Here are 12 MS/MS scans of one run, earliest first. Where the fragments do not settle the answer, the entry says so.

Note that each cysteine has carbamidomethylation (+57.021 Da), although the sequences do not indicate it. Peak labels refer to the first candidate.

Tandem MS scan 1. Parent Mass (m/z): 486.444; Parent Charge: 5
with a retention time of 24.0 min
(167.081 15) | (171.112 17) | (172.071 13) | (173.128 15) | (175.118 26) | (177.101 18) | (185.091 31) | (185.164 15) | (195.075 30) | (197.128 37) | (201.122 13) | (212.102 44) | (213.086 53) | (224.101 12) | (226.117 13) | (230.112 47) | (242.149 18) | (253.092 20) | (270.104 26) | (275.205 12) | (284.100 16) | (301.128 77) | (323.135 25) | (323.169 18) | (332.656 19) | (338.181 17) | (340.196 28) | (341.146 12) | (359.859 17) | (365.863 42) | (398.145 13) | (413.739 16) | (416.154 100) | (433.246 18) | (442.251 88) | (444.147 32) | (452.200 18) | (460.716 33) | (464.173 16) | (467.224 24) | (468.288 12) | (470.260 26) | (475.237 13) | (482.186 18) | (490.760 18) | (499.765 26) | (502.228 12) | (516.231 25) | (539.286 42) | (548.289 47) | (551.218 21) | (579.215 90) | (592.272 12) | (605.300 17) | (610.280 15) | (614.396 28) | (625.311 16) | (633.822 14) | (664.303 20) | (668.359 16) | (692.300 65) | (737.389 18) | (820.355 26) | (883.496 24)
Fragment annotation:
* 171.112 = IG internal
* 172.071 = GN internal
* 185.091 = PD-CO internal
* 212.102 = NP internal
* 213.086 = PD internal
* 230.112 = QT internal
* 242.149 = LQ internal
* 253.092 = HD internal
* 275.205 = y2+
* 301.128 = b2+
* 340.196 = KPN internal
* 365.863 = y10+++
* 398.145 = b3-H2O+
* 413.739 = y7++
* 416.154 = b3+
* 433.246 = y8-H2O++
* 442.251 = y8++
* 452.200 = b7-H2O++
* 468.288 = y4-H2O+
* 482.186 = PDGPD internal
* 490.760 = y9-H2O++
* 499.765 = y9++
* 516.231 = b8-H2O++
* 539.286 = y10-H2O++
* 548.289 = y10++
* 551.218 = a4+
* 579.215 = b4+
* 610.280 = b10++
* 614.396 = y5+
* 625.311 = y12-NH3++
* 633.822 = y12++
* 664.303 = a5+
* 692.300 = b5+
* 820.355 = b6+
* 883.496 = y8+
Plausible peptides:
1) YHDYLQTQIGNPDGPDKPNKK (prob. 99%)
PTMs: none
Protein: fructose-bisphosphate aldolase (FbaC2, Q84X64)
Protein positions: 366-386
Residues whose order the peaks leave open: Y1-H2, T7-I9, P15-D16, K17-N19

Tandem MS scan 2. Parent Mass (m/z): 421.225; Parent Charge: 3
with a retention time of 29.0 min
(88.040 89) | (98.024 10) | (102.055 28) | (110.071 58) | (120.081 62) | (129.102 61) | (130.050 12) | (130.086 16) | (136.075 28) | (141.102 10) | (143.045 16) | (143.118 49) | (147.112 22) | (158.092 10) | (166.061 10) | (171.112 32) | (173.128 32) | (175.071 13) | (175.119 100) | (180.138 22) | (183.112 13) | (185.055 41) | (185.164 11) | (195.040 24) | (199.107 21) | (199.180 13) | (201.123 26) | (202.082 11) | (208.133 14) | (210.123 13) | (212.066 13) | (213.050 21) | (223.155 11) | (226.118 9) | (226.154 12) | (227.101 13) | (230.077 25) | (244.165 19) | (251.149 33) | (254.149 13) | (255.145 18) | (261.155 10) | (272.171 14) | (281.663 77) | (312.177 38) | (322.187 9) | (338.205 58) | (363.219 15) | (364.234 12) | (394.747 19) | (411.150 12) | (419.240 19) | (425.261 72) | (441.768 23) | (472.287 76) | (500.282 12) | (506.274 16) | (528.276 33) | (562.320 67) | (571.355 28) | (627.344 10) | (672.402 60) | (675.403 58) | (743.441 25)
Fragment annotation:
* 102.055 = Imm-E
* 120.081 = Imm-F
* 158.092 = y1-NH3+
* 175.119 = y1+
* 210.123 = y3++
* 322.187 = y2+
* 419.240 = y3+
* 500.282 = a4+
* 506.274 = y4+
* 528.276 = b4+
* 627.344 = b5+
Plausible peptides:
1) LREEVESPFR (prob. 90%)
PTMs: none
Protein: Protein LOW PSII ACCUMULATION 1, chloroplastic (PHATRDRAFT_46317, B7G0T5)
Protein positions: 121-130
Residues whose order the peaks leave open: L1-E4
Probable co-eluting peptide: VATVSLPR/2 at m/z 421.76, with b2+ 171.112, y2+ 272.171, y4+ 472.287, y5+ 571.355, y6+ 672.402, y7+ 743.441

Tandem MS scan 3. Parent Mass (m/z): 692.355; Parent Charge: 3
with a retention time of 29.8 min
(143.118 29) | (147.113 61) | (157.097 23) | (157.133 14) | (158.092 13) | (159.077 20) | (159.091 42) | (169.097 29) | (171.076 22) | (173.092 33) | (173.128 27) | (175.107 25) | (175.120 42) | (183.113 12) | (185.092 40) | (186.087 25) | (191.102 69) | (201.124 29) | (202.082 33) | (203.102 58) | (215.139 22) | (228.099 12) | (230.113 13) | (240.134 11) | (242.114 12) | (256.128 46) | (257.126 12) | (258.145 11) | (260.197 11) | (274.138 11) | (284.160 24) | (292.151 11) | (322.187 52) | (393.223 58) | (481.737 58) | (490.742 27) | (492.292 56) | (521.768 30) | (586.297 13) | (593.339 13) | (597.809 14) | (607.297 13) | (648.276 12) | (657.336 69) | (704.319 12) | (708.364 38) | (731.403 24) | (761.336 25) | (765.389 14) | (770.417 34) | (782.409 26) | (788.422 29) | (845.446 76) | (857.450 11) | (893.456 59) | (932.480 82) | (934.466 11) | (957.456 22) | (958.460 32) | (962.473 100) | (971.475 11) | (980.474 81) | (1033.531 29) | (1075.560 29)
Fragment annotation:
* 147.113 = y1+
* 159.091 = Imm-W
* 202.082 = SGG internal
* 240.134 = b2-H2O+
* 258.145 = b2+
* 260.197 = y2+
* 521.768 = b10++
* 586.297 = b5+
* 607.297 = b12-NH3++
* 657.336 = b6+
* 731.403 = y6+
* 770.417 = b7+
* 788.422 = y7+
* 845.446 = y8+
* 857.450 = b8+
* 932.480 = y9+
* 1033.531 = y10+
Plausible peptides:
1) KEAAWAISNATSGGSQQQIK (prob. 99%)
PTMs: none
Protein: Importin subunit alpha (PHATRDRAFT_29174, B7G5I4)
Protein positions: 400-419
Residues whose order the peaks leave open: K1-E2, A3-W5, N9-A10, S15-Q18
Probable co-eluting peptide: AIHAVTDGQSITTA/2 at m/z 692.86, with y2+ 191.102, y3+ 292.151, b3+ 322.187, b4+ 393.223, b5+ 492.292, b6+ 593.339, b7+ 708.364, b8+ 765.389, b10+ 980.474

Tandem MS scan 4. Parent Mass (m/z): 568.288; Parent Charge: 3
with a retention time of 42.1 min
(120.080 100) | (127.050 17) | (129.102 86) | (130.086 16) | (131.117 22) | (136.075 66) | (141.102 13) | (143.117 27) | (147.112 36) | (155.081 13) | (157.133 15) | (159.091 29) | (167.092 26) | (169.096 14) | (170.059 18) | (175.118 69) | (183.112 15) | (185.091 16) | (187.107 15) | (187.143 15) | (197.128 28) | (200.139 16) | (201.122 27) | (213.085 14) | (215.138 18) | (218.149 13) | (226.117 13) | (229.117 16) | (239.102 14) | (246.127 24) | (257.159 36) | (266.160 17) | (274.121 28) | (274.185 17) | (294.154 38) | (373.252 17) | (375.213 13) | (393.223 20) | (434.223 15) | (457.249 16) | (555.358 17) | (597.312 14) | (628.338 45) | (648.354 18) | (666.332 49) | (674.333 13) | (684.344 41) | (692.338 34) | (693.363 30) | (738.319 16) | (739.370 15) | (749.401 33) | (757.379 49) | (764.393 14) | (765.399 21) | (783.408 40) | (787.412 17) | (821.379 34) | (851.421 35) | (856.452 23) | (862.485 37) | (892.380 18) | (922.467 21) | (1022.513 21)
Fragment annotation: no ion series assigned
Plausible peptides: not identified

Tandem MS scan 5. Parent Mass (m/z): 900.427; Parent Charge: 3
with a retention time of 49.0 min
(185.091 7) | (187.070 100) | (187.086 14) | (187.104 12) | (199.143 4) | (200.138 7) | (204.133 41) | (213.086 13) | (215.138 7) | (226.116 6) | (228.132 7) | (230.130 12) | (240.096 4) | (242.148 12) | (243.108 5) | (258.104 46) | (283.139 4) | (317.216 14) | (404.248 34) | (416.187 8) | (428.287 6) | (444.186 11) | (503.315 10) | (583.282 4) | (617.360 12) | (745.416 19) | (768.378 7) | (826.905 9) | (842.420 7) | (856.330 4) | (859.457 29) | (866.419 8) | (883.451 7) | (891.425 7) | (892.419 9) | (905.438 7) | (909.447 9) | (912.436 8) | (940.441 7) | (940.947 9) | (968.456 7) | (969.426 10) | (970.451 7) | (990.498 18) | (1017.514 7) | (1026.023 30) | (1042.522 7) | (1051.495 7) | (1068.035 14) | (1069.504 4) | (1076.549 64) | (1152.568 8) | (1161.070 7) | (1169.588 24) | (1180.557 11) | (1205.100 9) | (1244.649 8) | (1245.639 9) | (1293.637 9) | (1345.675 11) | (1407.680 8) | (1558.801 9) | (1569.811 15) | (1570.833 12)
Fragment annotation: no ion series assigned
Plausible peptides: unidentified

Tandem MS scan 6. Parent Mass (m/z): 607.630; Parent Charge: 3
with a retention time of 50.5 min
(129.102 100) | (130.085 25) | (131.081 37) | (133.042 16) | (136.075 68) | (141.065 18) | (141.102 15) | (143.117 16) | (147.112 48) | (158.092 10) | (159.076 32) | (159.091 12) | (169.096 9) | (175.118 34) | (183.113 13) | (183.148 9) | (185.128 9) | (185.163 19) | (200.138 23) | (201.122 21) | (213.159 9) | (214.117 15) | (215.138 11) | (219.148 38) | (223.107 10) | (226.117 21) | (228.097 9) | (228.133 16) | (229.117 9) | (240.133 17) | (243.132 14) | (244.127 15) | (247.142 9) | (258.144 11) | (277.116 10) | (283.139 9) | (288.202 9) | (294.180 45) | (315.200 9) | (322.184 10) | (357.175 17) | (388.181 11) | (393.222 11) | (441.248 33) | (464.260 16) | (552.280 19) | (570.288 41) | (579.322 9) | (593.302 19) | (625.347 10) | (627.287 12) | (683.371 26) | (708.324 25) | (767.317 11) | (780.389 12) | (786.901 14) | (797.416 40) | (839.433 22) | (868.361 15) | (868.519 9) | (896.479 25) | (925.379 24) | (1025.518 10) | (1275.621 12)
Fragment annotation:
* 129.102 = y1-H2O+
* 130.085 = y1-NH3+
* 131.081 = a2+
* 136.075 = Imm-Y
* 141.065 = b2-H2O+
* 147.112 = y1+
* 159.076 = b2+
* 200.138 = NI-CO internal
* 201.122 = EV-CO internal
* 214.117 = VN internal
* 215.138 = IE-CO internal
* 228.097 = b3-H2O+
* 228.133 = NI internal
* 229.117 = EV internal
* 243.132 = IE internal
* 244.127 = DK internal
* 277.116 = EF internal
* 294.180 = y2+
* 357.175 = NIE internal
* 388.181 = SGDK internal
* 441.248 = y3+
* 552.280 = y4-H2O+
* 570.288 = y4+
* 683.371 = y5+
* 780.389 = y6-NH3+
* 797.416 = y6+
* 896.479 = y7+
* 925.379 = b9+
* 1025.518 = y8+
* 1275.621 = y10+
Plausible peptides:
1) GTSGDKSYEVNIEFFK (prob. 99%)
PTMs: none
Protein: CS domain-containing protein (PHATRDRAFT_42757, B7FPF4)
Protein positions: 46-61
Residues whose order the peaks leave open: G1-T2, S3-K6, S7-Y8

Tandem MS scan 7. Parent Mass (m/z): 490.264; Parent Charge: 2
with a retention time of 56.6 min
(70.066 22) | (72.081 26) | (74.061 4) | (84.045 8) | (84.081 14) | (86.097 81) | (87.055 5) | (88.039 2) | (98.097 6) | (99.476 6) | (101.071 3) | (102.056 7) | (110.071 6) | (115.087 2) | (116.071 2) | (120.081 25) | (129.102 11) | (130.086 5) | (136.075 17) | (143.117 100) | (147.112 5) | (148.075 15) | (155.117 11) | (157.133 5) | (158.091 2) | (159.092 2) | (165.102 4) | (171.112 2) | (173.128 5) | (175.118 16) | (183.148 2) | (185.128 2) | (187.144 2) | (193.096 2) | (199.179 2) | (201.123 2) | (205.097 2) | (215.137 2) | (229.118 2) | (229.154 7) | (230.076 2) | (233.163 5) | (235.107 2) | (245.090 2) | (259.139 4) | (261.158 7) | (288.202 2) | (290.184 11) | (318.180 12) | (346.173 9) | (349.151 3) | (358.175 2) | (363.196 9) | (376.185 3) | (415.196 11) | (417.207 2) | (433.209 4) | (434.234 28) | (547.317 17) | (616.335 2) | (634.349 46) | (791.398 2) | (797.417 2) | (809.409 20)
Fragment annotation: no ion series assigned
Plausible peptides: no reliable match

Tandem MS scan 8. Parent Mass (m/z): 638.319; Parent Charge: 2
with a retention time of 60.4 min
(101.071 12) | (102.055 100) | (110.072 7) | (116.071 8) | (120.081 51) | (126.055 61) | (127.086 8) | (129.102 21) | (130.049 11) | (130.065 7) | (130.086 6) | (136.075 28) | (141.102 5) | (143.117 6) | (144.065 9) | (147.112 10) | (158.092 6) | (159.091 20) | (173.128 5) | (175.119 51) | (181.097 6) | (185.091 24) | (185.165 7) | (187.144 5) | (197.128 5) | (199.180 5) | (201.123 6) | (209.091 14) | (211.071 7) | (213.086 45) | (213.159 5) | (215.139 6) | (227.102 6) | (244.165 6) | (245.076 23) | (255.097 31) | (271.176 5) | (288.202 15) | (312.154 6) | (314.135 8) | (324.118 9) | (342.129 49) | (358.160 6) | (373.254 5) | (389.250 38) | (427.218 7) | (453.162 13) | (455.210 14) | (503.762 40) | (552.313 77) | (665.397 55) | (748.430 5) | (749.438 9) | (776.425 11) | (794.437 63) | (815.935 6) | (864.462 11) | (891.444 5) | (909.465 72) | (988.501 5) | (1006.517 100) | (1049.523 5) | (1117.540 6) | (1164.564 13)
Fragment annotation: no ion series assigned
Plausible peptides: unknown

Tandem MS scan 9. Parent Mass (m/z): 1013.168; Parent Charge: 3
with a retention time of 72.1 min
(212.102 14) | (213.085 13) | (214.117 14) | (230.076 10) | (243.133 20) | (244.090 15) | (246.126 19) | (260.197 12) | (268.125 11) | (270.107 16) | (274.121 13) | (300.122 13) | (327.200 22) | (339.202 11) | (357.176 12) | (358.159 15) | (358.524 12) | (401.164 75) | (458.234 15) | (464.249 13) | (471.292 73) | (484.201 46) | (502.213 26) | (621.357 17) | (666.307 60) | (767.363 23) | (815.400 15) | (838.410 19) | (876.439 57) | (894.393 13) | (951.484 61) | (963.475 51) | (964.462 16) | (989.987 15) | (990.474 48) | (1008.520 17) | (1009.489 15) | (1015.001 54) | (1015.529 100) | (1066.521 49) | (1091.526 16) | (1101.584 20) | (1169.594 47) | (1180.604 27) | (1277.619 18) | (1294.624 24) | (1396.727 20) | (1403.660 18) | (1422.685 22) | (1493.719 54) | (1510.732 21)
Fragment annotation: no ion series assigned
Plausible peptides: unidentified

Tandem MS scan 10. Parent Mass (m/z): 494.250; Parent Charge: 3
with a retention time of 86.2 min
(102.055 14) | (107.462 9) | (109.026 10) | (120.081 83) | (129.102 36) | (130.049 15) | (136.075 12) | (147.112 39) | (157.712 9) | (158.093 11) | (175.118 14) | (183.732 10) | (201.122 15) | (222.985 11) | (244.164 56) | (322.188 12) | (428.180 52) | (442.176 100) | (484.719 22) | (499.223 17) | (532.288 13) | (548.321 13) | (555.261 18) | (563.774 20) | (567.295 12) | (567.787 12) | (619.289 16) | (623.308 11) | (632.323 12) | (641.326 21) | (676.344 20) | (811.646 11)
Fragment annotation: no ion series assigned
Plausible peptides: not identified

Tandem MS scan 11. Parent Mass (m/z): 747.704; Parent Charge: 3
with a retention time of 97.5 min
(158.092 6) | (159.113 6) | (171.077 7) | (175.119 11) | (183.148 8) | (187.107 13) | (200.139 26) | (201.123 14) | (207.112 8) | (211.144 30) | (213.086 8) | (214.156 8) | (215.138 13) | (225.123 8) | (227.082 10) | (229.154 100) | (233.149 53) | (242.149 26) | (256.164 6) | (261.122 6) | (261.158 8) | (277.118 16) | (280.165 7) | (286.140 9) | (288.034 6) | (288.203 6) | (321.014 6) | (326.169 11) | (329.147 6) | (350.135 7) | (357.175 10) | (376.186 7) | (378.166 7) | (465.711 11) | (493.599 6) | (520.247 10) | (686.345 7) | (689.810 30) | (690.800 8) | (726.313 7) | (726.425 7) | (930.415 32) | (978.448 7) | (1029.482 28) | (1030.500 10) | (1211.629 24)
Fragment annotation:
* 159.113 = a2+
* 187.107 = b2+
* 215.138 = y2-H2O+
* 233.149 = y2+
* 242.149 = VAA internal
* 256.164 = AAL internal
* 286.140 = ADV internal
* 350.135 = YAD internal
* 357.175 = ADVA internal
* 378.166 = DVY internal
* 465.711 = b9++
* 686.345 = b7+
* 689.810 = b13++
* 930.415 = b9+
* 1029.482 = b10+
Plausible peptides:
1) VSADKGQEDVYADVAALFETL (prob. 90%)
PTMs: none
Protein: UMP-CMP kinase (PTTT1_LOCUS30434, A0A8J9SBY4)
Protein positions: 225-245
Residues whose order the peaks leave open: V1-S2, A3-Q7, E8-D9, Y11-D13, V14-E19, T20-L21

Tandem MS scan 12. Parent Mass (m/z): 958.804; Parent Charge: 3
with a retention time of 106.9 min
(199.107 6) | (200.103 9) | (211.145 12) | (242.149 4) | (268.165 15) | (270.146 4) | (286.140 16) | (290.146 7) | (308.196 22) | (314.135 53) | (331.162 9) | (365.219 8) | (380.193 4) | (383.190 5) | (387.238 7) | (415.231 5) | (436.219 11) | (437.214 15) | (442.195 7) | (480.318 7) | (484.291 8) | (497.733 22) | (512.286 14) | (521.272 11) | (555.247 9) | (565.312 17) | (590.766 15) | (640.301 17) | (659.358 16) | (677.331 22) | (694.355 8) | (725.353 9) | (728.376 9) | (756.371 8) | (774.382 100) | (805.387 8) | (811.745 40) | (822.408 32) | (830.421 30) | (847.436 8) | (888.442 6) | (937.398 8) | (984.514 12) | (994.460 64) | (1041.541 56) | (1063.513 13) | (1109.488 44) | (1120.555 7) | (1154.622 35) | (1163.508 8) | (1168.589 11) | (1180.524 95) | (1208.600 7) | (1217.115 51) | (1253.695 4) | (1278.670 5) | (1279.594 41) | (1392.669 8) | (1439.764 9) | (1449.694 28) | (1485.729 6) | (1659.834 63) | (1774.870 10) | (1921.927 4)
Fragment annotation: no ion series assigned
Plausible peptides: no peptide assigned

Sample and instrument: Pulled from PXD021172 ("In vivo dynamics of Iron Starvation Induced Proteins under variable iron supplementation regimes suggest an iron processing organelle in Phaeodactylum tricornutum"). The biological source of the sample is Phaeodactylum tricornutum. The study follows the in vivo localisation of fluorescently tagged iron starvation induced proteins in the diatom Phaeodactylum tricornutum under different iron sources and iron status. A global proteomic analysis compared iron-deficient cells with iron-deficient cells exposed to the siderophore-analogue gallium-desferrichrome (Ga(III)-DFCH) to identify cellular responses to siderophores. Cells grown in Mf medium, then 3 days iron-deficient ± 1 µM Ga(III)-DFCH; sonication with digitonin, acetone precipitation, trypsin digestion, ZipTip desalting; nanoLC C18 50 cm, 2 h gradient, Q Exactive Plus, HCD Top20 DDA. Sample details: material: cells. Proteins were cut into peptides with trypsin. Note that the instrument was Q Exactive Plus.